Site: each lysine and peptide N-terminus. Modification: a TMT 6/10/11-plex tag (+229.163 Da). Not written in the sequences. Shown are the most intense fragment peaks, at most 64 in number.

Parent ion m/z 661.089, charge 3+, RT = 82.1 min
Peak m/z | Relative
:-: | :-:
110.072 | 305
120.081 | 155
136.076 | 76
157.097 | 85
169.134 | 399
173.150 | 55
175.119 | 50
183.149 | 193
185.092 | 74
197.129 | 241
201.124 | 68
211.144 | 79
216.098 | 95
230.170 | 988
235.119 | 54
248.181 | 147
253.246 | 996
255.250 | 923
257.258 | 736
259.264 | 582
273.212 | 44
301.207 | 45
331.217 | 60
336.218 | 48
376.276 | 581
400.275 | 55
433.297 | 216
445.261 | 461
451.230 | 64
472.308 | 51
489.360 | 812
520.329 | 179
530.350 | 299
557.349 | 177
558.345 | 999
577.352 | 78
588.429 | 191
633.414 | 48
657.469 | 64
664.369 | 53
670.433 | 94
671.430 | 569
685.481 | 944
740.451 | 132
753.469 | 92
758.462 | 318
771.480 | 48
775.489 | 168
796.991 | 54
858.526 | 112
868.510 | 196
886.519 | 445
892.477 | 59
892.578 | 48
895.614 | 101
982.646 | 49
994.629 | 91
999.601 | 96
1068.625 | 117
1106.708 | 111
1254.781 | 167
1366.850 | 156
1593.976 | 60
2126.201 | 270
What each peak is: internal SP-CO at 157.097; internal PV-CO at 169.134; internal PL-CO at 183.149; internal SP at 185.092; internal PV at 197.129; internal LS at 201.124; internal PL at 211.144; internal SQ at 216.098; intact tag at 230.170; b1 at 331.217; y1 at 376.276; b2 at 445.261; y2 at 489.360; a3 at 530.350; b3 at 558.345; y3 at 588.429; b4 at 671.430; y4 at 685.481; b5-H2O at 740.451; b5 at 758.462; a6 at 858.526; b6-H2O at 868.510; b6 at 886.519; y6 at 895.614; y7 at 982.646; b7 at 999.601; b8-H2O at 1068.625
Proposed peptide: TNILSQISPLPVLK [secure]
Backbone bonds with an ion: 12 of 13; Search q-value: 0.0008; Precursor neutral mass: 1980.245 Da; Order taken from the database: P9-L10

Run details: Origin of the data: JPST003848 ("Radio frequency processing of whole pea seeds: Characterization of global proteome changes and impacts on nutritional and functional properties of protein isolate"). The material is from Lathyrus oleraceus subsp. oleraceus. Experimental condition: material: seed protein isolate. For digestion, trypsin was used. Instrument: Q Exactive.